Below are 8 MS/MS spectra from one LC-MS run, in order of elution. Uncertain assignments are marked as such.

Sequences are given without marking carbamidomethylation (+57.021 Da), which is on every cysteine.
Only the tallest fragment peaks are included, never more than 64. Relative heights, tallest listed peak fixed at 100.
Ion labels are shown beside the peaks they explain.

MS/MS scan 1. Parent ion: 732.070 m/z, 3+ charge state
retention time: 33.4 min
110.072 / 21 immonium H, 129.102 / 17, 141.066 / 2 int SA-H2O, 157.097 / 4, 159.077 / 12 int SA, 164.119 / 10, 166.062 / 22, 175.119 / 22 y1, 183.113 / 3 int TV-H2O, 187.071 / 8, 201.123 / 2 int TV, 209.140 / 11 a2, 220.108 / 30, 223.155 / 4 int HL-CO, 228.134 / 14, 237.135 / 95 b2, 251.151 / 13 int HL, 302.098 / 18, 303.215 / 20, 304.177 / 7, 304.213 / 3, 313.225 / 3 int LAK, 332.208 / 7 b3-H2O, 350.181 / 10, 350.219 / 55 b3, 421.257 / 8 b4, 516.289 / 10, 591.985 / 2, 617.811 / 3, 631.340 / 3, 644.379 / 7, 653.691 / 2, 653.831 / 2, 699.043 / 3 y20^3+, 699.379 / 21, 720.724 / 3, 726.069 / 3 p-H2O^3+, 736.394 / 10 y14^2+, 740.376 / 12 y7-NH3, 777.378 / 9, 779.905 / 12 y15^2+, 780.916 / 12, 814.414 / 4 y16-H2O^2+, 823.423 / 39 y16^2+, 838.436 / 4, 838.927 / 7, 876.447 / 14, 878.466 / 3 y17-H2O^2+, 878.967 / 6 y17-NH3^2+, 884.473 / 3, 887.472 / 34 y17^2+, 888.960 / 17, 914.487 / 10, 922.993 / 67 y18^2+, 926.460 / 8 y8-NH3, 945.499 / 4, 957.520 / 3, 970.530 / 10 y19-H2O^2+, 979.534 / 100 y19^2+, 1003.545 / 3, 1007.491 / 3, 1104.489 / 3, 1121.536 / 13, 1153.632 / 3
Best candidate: VHLAKSSGSALTVWGTGNPRR
How sure: 0.90
Chemical formula: C95H156N32O28; Explained intensity: 64%; Protein's organism: Homo sapiens

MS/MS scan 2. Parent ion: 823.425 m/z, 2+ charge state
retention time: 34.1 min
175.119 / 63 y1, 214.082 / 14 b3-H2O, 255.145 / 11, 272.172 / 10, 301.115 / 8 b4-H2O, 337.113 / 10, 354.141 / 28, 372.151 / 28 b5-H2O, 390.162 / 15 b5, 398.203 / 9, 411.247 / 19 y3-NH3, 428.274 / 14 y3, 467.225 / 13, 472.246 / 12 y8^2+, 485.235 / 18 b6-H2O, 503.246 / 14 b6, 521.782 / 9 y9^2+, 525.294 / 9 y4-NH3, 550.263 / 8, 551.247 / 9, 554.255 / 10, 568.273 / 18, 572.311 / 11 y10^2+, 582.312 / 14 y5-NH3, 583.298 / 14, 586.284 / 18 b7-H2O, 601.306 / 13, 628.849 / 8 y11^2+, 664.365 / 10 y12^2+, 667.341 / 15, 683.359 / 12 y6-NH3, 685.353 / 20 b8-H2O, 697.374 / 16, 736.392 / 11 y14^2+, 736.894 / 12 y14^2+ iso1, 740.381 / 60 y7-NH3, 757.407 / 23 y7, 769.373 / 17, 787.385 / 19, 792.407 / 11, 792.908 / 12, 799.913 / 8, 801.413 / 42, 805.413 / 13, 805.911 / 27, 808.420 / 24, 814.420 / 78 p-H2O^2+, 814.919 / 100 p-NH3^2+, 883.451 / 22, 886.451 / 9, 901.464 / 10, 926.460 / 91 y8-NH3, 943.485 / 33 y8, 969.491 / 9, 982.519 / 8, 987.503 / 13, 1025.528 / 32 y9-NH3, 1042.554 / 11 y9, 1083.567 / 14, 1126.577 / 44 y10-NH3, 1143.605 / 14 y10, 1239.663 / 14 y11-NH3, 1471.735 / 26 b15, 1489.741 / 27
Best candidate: SSGSALTVWGTGNPRR
How sure: 0.99
Chemical formula: C69H112N24O23; Explained intensity: 65%; Protein's organism: Homo sapiens

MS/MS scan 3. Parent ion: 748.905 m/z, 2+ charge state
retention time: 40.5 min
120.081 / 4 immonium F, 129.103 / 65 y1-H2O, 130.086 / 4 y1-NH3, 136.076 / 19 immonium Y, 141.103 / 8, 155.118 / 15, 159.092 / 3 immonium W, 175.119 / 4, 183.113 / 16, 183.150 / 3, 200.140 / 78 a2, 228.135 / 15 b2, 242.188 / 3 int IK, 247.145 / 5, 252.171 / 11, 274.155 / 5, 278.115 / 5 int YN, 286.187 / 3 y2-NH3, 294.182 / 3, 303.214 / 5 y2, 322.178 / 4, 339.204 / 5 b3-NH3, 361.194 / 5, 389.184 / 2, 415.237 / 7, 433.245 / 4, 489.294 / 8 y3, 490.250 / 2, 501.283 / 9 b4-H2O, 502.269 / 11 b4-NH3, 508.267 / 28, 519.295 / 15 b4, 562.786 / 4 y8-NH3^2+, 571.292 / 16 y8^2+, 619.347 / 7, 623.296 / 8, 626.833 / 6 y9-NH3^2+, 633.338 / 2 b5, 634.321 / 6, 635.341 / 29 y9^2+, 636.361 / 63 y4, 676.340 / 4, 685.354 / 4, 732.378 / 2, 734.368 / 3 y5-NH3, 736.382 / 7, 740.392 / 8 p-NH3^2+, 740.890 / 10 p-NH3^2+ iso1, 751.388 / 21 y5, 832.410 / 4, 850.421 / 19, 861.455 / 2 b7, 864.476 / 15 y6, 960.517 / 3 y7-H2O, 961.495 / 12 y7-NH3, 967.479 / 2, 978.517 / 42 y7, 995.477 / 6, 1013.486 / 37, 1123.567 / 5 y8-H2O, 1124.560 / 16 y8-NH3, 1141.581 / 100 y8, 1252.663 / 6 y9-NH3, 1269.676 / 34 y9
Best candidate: NIKYNLDFWRK
How sure: 0.99
Chemical formula: C71H105N19O17; Explained intensity: 74%; Protein's organism: Homo sapiens

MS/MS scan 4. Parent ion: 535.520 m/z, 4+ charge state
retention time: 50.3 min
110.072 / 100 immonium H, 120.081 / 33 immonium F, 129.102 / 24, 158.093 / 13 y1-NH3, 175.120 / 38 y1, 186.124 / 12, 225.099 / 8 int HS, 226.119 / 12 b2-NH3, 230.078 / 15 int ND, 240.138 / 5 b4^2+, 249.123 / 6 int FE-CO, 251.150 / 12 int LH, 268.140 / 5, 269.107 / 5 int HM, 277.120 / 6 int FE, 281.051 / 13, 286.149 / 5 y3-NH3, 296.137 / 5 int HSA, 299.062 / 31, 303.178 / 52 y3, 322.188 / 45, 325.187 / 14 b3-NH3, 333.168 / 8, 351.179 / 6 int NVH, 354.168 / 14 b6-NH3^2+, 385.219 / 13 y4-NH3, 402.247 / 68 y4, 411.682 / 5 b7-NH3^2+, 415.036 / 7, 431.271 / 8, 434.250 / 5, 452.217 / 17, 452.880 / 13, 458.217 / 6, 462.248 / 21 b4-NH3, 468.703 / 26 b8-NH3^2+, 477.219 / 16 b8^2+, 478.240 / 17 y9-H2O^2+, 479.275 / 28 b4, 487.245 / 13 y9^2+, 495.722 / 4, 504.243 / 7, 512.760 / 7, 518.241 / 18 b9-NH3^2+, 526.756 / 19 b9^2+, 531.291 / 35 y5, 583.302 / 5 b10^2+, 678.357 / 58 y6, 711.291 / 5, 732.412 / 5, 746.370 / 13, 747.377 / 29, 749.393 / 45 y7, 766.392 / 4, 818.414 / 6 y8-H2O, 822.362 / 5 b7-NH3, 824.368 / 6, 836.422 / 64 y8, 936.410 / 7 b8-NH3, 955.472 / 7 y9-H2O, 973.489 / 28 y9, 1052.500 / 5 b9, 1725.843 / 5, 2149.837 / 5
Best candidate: KNVHMNDNVLHSAFEVGAR at M+1
How sure: 0.90
Chemical formula: C91H144N30O28S; Explained intensity: 75%; Protein's organism: Homo sapiens

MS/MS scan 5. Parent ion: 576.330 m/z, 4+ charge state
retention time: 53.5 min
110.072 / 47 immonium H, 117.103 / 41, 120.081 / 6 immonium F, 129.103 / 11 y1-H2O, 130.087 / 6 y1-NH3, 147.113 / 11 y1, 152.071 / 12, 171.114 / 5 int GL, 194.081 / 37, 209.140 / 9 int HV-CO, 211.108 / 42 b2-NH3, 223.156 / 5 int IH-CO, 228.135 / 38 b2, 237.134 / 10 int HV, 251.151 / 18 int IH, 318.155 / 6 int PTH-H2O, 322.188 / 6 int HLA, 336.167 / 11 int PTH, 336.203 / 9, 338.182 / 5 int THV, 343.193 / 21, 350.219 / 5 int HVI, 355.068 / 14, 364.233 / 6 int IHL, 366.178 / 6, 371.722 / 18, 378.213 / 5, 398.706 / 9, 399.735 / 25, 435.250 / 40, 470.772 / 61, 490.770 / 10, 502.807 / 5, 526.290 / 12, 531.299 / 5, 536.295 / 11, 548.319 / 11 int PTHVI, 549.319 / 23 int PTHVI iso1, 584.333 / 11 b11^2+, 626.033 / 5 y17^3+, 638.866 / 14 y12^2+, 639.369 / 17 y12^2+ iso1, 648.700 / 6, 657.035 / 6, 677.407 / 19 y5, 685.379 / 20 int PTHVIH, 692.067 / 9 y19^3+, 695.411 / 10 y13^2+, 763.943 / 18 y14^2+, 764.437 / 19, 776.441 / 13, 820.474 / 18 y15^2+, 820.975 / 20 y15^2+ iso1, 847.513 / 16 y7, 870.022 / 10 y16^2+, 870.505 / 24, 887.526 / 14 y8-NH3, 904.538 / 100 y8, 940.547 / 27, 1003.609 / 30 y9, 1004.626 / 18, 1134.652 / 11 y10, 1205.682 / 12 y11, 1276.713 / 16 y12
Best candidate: VQPTHVIHLAAMVGGLFRNIK at M+1
How sure: 0.90
Chemical formula: C105H173N31O25S; Explained intensity: 59%; Protein's organism: Homo sapiens

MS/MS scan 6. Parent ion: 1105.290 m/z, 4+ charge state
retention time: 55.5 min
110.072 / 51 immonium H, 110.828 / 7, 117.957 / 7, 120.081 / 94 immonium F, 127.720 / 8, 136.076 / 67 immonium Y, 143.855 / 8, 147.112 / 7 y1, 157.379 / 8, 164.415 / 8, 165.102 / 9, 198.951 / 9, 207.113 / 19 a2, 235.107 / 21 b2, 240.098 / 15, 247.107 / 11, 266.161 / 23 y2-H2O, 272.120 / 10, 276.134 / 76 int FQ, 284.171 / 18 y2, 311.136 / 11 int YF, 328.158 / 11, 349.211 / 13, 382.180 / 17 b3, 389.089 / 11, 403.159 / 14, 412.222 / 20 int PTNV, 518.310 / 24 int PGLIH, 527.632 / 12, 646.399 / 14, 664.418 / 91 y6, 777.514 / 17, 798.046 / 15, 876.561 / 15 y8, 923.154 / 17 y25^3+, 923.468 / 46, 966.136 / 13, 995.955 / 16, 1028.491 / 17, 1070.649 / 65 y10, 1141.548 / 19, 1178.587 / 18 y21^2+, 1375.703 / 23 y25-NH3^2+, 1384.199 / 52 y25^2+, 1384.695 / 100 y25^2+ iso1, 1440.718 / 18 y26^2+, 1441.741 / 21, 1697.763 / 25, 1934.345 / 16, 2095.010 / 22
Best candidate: AYFQQ[Deamidated]YGCTFTAVIPTNVFGPHDNFNIEDGHVLPGLIHK
How sure: 0.30
Other possibilities: AYFQ[Deamidated]QYGCTFTAVIPTNVFGPHDNFNIEDGHVLPGLIHK, 0.25; AYFQQYGCTFTAVIPTN[Deamidated]VFGPHDNFNIEDGHVLPGLIHK, 0.15; AYFQQYGCTFTAVIPTNVFGPHDNFNIEDGHVLPGLIHK at M+1, 0.10; other, 0.20
Protein's organism: Homo sapiens

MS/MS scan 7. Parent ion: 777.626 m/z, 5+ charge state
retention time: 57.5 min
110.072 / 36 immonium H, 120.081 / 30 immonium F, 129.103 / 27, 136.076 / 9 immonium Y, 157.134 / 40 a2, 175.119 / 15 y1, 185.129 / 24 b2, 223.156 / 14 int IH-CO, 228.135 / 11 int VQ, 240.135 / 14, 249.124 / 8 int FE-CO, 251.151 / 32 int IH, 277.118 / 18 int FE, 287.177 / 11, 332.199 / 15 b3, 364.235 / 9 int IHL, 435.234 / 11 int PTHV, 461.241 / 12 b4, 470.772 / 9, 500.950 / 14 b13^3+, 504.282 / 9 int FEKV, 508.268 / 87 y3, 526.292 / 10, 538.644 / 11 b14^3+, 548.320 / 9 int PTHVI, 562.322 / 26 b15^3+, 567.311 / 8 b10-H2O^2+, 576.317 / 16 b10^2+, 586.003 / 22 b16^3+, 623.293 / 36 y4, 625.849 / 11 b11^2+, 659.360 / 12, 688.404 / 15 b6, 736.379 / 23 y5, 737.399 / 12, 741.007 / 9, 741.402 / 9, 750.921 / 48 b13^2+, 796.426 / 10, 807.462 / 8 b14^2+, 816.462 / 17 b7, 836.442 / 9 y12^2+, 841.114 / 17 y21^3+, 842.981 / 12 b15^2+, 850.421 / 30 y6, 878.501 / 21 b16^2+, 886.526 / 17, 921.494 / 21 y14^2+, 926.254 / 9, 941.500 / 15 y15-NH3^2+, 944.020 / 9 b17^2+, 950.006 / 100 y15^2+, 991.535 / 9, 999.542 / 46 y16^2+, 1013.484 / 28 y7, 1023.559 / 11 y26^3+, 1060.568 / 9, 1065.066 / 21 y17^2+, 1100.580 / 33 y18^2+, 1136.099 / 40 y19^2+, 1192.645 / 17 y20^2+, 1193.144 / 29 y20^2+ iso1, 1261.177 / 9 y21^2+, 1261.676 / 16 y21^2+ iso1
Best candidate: ALFEKVQPTHVIHLAAMVGGLFRNIKYNLDFWR
How sure: 0.99
Chemical formula: C183H279N49O43S; Explained intensity: 87%; Protein's organism: Homo sapiens

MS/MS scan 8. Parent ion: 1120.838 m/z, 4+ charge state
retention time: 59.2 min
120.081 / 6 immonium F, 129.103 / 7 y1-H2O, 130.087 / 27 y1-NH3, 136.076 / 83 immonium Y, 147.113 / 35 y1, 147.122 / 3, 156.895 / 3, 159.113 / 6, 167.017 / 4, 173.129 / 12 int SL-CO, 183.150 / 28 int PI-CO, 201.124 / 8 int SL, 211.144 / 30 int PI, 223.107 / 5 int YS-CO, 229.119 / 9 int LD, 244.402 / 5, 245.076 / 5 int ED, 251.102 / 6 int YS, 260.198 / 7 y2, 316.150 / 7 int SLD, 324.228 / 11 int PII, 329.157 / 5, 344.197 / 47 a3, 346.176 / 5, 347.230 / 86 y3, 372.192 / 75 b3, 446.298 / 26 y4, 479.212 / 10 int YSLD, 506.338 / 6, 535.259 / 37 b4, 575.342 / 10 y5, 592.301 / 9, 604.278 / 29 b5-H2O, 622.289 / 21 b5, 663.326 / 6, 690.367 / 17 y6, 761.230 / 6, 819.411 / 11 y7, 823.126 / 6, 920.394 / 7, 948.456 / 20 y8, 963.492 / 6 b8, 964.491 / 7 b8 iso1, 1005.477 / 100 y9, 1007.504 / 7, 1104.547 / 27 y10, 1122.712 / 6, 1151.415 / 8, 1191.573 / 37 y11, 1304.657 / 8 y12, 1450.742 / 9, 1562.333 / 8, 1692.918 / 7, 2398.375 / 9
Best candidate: [Gln->pyro-Glu]-QFIYSLDLAQLFIWVLREYNEVEPIILSVGEEDEVSIK
How sure: 0.90
Chemical formula: C210H319N45O63; Explained intensity: 87%; Protein's organism: Homo sapiens

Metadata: The material is from Homo sapiens. The digestion used trypsin. How were the ions fragmented? By HCD.